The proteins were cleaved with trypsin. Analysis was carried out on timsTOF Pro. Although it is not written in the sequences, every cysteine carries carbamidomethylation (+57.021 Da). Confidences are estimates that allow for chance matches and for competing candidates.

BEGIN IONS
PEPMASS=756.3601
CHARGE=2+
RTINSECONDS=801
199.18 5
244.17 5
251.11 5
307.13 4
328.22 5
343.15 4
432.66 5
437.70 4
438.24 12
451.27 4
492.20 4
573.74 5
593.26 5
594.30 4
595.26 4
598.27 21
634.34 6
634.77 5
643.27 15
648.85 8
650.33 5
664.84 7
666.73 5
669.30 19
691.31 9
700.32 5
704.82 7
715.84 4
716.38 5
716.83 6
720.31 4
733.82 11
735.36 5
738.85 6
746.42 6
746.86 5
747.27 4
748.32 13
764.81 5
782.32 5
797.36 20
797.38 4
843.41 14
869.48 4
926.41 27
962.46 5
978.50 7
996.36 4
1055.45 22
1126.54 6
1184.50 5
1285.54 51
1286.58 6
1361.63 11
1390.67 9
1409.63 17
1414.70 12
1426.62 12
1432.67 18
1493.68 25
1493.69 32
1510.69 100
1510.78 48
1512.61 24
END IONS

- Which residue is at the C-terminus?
  That is lysine (K).

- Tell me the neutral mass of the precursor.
  It comes to 1510.706 Da, via (m/z − 1.00728) × 2.

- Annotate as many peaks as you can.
  438.24 [y3 +YQK] | 598.27 [y4 +C] | 669.30 [y5 +A] | 797.36 [y6 +Q] | 926.41 [y7 +E] | 1055.45 [y8 +E] | 1184.50 [y9 +E] | 1285.54 [y10 +T] | 643.27 [y10 2+] | 328.22 [b3 +ILT] | 843.41 [b7]

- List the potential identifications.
  ILTEEEQACYQK 0.99

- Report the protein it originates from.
  L-lactate dehydrogenase (PBANKA_1117700, A0A509AKK4), residues 285 to 296.

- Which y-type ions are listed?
  y3, y4, y5, y6, y7, y8, y9 and y10.